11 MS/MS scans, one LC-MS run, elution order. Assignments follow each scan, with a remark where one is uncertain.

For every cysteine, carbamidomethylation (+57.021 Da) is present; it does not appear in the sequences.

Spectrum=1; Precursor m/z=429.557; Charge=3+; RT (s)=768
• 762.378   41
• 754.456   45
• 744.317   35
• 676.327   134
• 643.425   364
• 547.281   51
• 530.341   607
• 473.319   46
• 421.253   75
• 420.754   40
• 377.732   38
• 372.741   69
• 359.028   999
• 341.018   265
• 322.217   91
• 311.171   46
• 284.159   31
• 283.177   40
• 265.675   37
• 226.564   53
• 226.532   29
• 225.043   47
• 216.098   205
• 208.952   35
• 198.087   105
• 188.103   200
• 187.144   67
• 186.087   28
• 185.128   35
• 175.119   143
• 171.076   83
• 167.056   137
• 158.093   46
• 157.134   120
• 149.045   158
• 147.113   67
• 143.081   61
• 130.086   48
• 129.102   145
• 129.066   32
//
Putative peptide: INADAEKDPSVK
Assignment confidence: 60%
Measured neutral mass: 1285.649 Da
Marked peaks: 129.102 = y1-H2O | 130.086 = y1-NH3 | 147.113 = y1

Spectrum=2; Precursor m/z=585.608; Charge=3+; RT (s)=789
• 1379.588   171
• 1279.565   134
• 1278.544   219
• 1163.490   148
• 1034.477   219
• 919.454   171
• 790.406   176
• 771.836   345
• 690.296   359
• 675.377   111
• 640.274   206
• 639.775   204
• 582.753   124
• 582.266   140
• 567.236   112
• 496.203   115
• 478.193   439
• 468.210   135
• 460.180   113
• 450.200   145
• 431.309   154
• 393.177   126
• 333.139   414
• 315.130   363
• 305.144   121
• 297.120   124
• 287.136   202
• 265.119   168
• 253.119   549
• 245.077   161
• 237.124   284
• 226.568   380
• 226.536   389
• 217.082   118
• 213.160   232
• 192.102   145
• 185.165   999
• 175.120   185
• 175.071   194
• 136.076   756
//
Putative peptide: VIYTDEDEDEDKKR
Assignment confidence: 99%
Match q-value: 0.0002
Measured neutral mass: 1753.802 Da
Stretches of unproven order: V1-I2, E10-D11
Marked peaks: 136.076 = immonium Y | 175.120 = y1 | 185.165 = a2 | 213.160 = b2 | 217.082 = int. TD | 237.124 = int. YT-CO | 245.077 = int. DE | 265.119 = int. YT | 431.309 = y3 | 582.266 = y9^2 | 639.775 = y10^2 | 640.274 = y10^2 iso1 | 675.377 = y5 | 690.296 = y11^2 | 771.836 = y12^2 | 790.406 = y6 | 919.454 = y7 | 1034.477 = y8 | 1278.544 = y10 | 1379.588 = y11

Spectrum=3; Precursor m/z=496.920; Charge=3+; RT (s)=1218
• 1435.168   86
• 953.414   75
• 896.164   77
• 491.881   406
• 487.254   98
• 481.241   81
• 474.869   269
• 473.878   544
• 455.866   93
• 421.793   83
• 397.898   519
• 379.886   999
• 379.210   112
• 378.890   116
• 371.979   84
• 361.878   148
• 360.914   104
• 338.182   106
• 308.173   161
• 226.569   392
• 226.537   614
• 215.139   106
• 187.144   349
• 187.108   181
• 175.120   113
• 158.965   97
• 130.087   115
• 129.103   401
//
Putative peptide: TLAGANPDAKPDYR
Assignment confidence: 90%
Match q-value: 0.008
Measured neutral mass: 1487.738 Da
Stretches of unproven order: T1-L2, A3-N6, P7-D12
Marked peaks: 175.120 = y1 | 187.144 = a2 | 215.139 = b2 | 338.182 = y2 | 481.241 = y8^2

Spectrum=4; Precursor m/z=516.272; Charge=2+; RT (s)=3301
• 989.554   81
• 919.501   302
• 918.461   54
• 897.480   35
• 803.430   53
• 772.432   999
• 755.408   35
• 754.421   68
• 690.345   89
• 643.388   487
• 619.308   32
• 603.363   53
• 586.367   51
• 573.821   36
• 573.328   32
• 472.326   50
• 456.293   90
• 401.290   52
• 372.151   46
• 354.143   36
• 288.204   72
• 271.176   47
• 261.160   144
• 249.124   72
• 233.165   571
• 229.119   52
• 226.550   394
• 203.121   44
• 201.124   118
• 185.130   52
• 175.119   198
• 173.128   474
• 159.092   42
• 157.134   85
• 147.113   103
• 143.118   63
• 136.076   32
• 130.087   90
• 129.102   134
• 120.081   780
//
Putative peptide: IDIADLSER
Assignment confidence: 90%
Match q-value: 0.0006
Measured neutral mass: 1030.529 Da
Stretches of unproven order: D5-E8
Marked peaks: 175.119 = y1 | 201.124 = a2 | 229.119 = b2 | 619.308 = y5 | 690.345 = y6 | 803.430 = y7 | 918.461 = y8

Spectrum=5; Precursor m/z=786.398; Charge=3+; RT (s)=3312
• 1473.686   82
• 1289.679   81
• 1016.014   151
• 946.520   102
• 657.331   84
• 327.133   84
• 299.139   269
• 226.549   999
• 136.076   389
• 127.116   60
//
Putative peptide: YYAGWADKIAGQSLEVDNKTK
Assignment confidence: 60%
Measured neutral mass: 2356.172 Da
Marked peaks: 136.076 = immonium Y | 299.139 = a2 | 327.133 = b2 | 946.520 = y8 | 1016.014 = y19^2 | 1289.679 = y12

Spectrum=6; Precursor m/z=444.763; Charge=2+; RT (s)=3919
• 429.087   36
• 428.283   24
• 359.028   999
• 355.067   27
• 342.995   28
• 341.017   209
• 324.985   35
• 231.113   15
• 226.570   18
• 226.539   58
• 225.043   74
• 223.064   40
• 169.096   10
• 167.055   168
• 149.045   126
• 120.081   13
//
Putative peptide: EFALPALK
Assignment confidence: 60%
Measured neutral mass: 887.511 Da
Marked peaks: 120.081 = immonium F | 428.283 = y4

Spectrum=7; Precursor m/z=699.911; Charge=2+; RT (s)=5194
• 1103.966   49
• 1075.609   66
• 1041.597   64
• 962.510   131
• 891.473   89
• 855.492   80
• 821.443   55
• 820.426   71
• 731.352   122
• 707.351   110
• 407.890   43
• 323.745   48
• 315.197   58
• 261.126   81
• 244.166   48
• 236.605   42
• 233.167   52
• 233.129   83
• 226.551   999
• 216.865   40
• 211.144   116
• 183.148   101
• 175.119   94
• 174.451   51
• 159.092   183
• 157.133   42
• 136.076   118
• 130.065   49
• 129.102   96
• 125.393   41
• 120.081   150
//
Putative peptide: IPLLAAIGGSMVTR
Assignment confidence: 99%
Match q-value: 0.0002
Measured neutral mass: 1397.807 Da
Stretches of unproven order: I1-P2, A6-I7, G8-T13
Marked peaks: 175.119 = y1 | 183.148 = a2 | 211.144 = b2 | 707.351 = y7 | 891.473 = y9 | 962.510 = y10

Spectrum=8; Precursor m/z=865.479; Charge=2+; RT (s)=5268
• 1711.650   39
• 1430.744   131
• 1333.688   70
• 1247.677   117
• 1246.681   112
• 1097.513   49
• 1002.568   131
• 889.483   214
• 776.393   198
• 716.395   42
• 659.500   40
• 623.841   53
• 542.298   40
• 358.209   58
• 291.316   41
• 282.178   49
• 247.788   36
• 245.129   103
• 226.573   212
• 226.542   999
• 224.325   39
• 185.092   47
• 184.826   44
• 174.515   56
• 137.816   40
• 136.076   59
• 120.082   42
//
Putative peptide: VSLPSPFILGSTINER
Assignment confidence: 90%
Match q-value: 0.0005
Measured neutral mass: 1728.943 Da
Stretches of unproven order: V1-L3, P6-F7, G10-R16
Marked peaks: 120.082 = immonium F | 282.178 = b3-H2O | 542.298 = int. PSPFI | 623.841 = y11^2 | 776.393 = y7 | 889.483 = y8 | 1002.568 = y9 | 1246.681 = y11 | 1247.677 = y11 iso1 | 1333.688 = y12 | 1430.744 = y13

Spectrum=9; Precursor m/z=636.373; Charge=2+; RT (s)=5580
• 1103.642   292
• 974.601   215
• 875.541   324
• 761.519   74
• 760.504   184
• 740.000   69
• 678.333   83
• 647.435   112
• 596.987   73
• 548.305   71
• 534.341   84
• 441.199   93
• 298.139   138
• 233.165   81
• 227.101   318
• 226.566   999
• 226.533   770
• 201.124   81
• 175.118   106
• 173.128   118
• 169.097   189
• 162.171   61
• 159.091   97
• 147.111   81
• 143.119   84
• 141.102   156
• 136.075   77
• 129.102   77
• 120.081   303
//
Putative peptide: APEVDLILVFR
Assignment confidence: 99%
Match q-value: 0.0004
Measured neutral mass: 1270.731 Da
Stretches of unproven order: A1-P2, L8-F10
Marked peaks: 120.081 = immonium F | 141.102 = a2 | 169.097 = b2 | 175.118 = y1 | 298.139 = b3 | 441.199 = int. PEVD | 534.341 = y4 | 760.504 = y6 | 875.541 = y7 | 974.601 = y8 | 1103.642 = y9

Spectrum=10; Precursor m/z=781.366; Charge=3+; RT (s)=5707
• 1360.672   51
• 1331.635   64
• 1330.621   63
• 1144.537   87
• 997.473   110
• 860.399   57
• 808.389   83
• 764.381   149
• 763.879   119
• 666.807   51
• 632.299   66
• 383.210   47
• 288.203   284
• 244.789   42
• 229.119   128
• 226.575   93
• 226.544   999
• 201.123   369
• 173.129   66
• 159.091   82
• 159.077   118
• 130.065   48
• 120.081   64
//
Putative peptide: DIGTQWDPVWFHDINDDIR
Assignment confidence: 90%
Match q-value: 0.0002
Measured neutral mass: 2341.076 Da
Stretches of unproven order: D1-I2, G3-D7, P8-V9, D13-I14, N15-D17, I18-R19
Marked peaks: 120.081 = immonium F | 159.077 = int. GT | 159.091 = immonium W | 201.123 = a2 | 229.119 = b2 | 288.203 = y2 | 383.210 = int. PVW | 632.299 = y5 | 763.879 = y12^2 | 764.381 = y12^2 iso1 | 860.399 = y7 | 997.473 = y8 | 1144.537 = y9 | 1330.621 = y10 | 1331.635 = y10 iso1

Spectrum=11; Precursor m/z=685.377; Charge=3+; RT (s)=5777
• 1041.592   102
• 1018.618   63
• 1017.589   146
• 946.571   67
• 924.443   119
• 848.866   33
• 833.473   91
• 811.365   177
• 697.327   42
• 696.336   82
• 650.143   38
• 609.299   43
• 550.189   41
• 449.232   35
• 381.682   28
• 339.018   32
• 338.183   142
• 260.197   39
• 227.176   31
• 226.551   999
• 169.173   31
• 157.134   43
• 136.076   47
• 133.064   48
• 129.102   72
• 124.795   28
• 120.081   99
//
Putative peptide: KLIETTFLALLDSGVDYR
Assignment confidence: 90%
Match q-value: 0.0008
Measured neutral mass: 2053.109 Da
Stretches of unproven order: K1-F7, G14-D16, Y17-R18
Marked peaks: 120.081 = immonium F | 136.076 = immonium Y | 338.183 = y2 | 609.299 = y5 | 696.336 = y6 | 811.365 = y7 | 833.473 = b7 | 924.443 = y8 | 946.571 = b8 | 1017.589 = b9

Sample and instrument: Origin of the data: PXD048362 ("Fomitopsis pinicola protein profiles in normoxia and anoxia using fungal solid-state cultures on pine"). The sample under study is from Fomitopsis pinicola. The sample was digested using trypsin. The instrument used was Orbitrap Exploris 480.